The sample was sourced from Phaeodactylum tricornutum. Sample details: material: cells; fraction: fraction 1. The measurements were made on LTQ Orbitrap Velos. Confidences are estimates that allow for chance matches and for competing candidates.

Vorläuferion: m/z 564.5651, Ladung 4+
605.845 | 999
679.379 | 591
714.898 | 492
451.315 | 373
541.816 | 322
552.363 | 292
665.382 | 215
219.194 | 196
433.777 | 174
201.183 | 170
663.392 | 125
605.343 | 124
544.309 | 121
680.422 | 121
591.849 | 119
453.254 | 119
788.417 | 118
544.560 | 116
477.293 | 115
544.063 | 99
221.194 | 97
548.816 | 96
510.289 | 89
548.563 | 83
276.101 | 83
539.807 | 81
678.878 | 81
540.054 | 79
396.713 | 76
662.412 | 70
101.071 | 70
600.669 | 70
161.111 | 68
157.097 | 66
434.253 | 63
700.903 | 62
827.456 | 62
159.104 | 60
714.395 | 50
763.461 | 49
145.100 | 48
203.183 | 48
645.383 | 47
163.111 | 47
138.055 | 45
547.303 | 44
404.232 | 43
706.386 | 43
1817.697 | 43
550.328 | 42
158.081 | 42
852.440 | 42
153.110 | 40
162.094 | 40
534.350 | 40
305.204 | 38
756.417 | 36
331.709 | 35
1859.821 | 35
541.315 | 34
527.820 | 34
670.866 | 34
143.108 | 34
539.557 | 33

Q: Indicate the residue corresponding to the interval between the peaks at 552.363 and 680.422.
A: The peaks are 128.059 apart, matching glutamine (Q) with residue mass 128.059.

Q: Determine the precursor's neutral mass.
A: By the relation M = (m/z − 1.00728) × 4, M is 2254.231 Da.

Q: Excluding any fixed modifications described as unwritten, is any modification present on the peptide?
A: Yes. Present: an iTRAQ 8-plex tag on the N-terminus, an iTRAQ 8-plex tag on K2, oxidation on M8 and an iTRAQ 8-plex tag on K11.

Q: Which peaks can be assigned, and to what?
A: 101.07 Q immonium, 276.10 internal M(+15.99)Q, 331.71 y3-H2O++, 433.78 b2++, 434.25 b1, 451.32 y1, 477.29 b3++, 534.35 y2-H2O, 541.82 b4++, 548.56 p-CH4SO++++, 548.82 p-CH4SO++++ 13C, 552.36 y2, 605.85 b5++, 662.41 y3-H2O, 663.39 y3-NH3, 670.87 b6-NH3++, 679.38 b6++, 680.42 y3, 706.39 b7-NH3++, 714.90 b7++, 763.46 y4-CH4SO, 788.42 b8++, 827.46 y4, 852.44 b9++

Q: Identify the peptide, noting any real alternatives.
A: {"(+304.21)-EK(+304.21)SEQFAM(+15.99)QTK(+304.21)": 0.99}

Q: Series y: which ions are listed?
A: y1, y2, y3 and y4.

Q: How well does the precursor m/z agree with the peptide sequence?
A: We calculate m/z 564.5672, so the error is -3.7 ppm.

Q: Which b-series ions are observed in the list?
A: b1, b2, b3, b4, b5, b6, b7, b8 and b9.